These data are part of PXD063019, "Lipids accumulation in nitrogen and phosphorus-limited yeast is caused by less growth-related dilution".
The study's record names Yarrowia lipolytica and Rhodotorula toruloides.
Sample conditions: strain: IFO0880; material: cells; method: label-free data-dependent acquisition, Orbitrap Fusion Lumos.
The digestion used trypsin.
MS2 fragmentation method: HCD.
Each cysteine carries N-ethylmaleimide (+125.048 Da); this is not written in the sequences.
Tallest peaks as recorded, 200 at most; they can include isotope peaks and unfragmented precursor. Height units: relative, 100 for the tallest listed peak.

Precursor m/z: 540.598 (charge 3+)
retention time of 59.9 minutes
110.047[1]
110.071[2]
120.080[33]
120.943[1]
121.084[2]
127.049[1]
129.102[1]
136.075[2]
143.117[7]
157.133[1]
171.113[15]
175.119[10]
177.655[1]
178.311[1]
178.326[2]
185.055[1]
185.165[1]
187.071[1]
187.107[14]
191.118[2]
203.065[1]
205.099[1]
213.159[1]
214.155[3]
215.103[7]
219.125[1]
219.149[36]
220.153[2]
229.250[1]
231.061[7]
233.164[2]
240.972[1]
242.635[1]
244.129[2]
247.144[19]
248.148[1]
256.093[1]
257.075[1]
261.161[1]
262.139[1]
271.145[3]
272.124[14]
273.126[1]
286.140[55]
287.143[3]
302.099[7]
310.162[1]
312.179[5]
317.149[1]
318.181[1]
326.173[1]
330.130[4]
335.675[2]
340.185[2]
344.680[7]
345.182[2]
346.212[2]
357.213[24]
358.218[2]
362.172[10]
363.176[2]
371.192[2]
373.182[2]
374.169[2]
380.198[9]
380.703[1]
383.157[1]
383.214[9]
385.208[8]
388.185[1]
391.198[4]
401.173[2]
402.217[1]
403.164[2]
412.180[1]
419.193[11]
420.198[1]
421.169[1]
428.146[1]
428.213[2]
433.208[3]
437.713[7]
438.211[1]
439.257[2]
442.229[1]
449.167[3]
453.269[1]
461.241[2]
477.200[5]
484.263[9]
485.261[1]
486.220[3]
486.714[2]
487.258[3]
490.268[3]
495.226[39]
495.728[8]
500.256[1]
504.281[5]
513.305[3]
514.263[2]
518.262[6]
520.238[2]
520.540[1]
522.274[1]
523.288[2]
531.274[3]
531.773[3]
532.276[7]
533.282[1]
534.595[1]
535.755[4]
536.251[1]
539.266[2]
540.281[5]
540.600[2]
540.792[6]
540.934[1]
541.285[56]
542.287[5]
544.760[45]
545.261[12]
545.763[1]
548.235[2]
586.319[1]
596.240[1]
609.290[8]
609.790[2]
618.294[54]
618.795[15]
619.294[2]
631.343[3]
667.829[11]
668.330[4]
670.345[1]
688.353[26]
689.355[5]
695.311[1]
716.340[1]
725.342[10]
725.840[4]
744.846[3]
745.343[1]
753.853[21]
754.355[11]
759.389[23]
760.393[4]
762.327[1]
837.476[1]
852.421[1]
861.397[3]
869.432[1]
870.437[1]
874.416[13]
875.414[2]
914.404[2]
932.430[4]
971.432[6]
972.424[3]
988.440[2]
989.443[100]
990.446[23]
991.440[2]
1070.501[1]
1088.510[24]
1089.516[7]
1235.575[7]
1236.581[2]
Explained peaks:
110.071 imm H
120.080 imm F
121.084 imm F isotope
143.117 a2
171.113 b2
175.119 y1
187.071 int(DA)
187.107 int(DV-CO)
203.065 int(N[Deamidated]D-CO)
205.099 int(FG)
215.103 int(DV)
219.149 int(VF-CO)
220.153 int(VF-CO) isotope
231.061 int(N[Deamidated]D)
242.635 y4²⁺
247.144 int(VF)
248.148 int(VF) isotope
262.139 y5-H2O²⁺
271.145 y5²⁺
272.124 int(GDV)
273.126 int(GDV) isotope
286.140 b3
287.143 b3 isotope
302.099 int(N[Deamidated]DA)
312.179 y2
330.130 int(VN[Deamidated]D)
335.675 y6-H2O²⁺
344.680 y6²⁺
345.182 y6²⁺ isotope
346.212 int(VFV)
357.213 a4
358.218 a4 isotope
362.172 int(DVF)
363.176 int(DVF) isotope
371.192 y7-H2O²⁺
380.198 y7²⁺
380.703 y7²⁺ isotope
383.214 y3
385.208 b4
419.193 int(GDVF)
420.198 int(GDVF) isotope
437.713 y8²⁺
438.211 y8²⁺ isotope
449.167 int(N[Deamidated]DAF)
461.241 int(DVFV)
477.200 int(FVN[Deamidated]D)
484.263 y4
486.220 y9-H2O²⁺
486.714 y9-NH3²⁺
495.226 y9²⁺
495.728 y9²⁺ isotope
504.281 a5
514.263 b5-H2O
532.276 b5
533.282 b5 isotope
534.595 precursor-H2O³⁺
535.755 y10-H2O²⁺
540.600 precursor³⁺
540.934 precursor³⁺ isotope
544.760 y10²⁺
545.261 y10²⁺ isotope
545.763 y10²⁺ 2nd isotope
609.290 y11-H2O²⁺
609.790 y11-H2O²⁺ isotope
618.294 y11²⁺
618.795 y11²⁺ isotope
619.294 y11²⁺ 2nd isotope
631.343 b6
667.829 y12²⁺
668.330 y12²⁺ isotope
670.345 y6-H2O
688.353 y6
689.355 y6 isotope
716.340 y13-H2O²⁺
725.342 y13²⁺
725.840 y13²⁺ isotope
744.846 y14-H2O²⁺
745.343 y14-H2O²⁺ isotope
753.853 y14²⁺
754.355 y14²⁺ isotope
759.389 y7
760.393 y7 isotope
861.397 b8
874.416 y8
875.414 y8 isotope
932.430 b9
971.432 y9-H2O
972.424 y9-NH3
989.443 y9
990.446 y9 isotope
1070.501 y10-H2O
1088.510 y10
1089.516 y10 isotope
1235.575 y11
1236.581 y11 isotope
Sequences that fit:
#1 LGDVFVN[Deamidated]DAFGTAHR 0.99
Molecular formula: C72H106N20O23
Bonds covered: 14 of 14